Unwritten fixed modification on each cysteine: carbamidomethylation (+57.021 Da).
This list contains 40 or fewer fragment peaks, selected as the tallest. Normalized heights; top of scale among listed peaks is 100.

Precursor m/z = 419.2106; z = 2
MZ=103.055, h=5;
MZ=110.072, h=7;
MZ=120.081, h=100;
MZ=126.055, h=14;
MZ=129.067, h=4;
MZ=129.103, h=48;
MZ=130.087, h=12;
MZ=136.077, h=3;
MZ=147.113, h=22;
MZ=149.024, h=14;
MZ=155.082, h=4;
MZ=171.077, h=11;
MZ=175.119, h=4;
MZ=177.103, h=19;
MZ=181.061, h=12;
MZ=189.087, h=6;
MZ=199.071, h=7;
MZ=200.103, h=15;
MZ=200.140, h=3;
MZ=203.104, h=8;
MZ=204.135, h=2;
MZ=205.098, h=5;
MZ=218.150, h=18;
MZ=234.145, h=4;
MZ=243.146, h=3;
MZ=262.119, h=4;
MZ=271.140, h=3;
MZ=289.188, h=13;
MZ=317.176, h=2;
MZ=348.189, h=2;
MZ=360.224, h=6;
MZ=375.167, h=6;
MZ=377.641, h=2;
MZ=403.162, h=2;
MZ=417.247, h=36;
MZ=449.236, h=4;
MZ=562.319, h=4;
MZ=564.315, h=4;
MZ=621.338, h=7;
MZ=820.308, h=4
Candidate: ESGFGAAAK
ID confidence: 99%
Close rivals: none found
Modifications: none; Precursor mass error: +4.6 ppm; Cleavages seen: 7 of 8; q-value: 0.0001; Neutral mass: 836.407 Da; Order not shown by the fragments: E1-S2
Assignments: 147.113: y1, 218.150: y2, 289.188: y3, 360.224: y4, 417.247: y5, 564.315: y6, 621.338: y7, 129.103: y1-18, 130.087: y1-17, 200.140: y2-18, 199.071: b2-18, 403.162: b4-18, 189.087: a2, 129.067: internal GA, 177.103: internal GF-28, 200.103: internal GAA, 205.098: internal GF, 262.119: internal GFG, 271.140: internal GAAA, 120.081: Imm-F

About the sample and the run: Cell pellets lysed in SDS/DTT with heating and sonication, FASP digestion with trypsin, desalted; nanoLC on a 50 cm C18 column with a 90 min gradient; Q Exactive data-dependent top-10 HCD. Enzyme: trypsin. Instrument for these spectra: Q Exactive.